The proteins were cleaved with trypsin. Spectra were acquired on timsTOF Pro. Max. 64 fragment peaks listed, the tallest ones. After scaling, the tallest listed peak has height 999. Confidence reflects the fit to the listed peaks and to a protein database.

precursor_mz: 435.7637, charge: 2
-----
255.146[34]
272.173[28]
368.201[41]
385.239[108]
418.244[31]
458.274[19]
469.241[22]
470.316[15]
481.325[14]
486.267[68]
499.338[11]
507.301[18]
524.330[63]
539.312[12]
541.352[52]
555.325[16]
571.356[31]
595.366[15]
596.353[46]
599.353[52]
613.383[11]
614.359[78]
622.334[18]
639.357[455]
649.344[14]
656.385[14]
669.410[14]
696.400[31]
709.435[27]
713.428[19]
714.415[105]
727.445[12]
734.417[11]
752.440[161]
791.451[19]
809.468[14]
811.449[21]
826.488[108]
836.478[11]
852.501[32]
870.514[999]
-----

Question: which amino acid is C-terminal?
R = arginine.

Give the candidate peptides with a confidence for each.
TLDRLPR
Certainty: near certain, 99%

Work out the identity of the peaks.
255.146 -> y2-NH3 | 272.173 -> y2 | 385.239 -> y6 2+ | 458.274 -> a4 | 469.241 -> b4-NH3 | 486.267 -> b4 | 524.330 -> y4-NH3 | 541.352 -> y4 | 571.356 -> a5 | 599.353 -> b5 | 639.357 -> y5-NH3 | 656.385 -> y5 | 696.400 -> b6 | 752.440 -> y6-NH3 | 870.514 -> parent

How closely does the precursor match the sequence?
The calculated m/z is 435.7614, so the error is +5.2 ppm.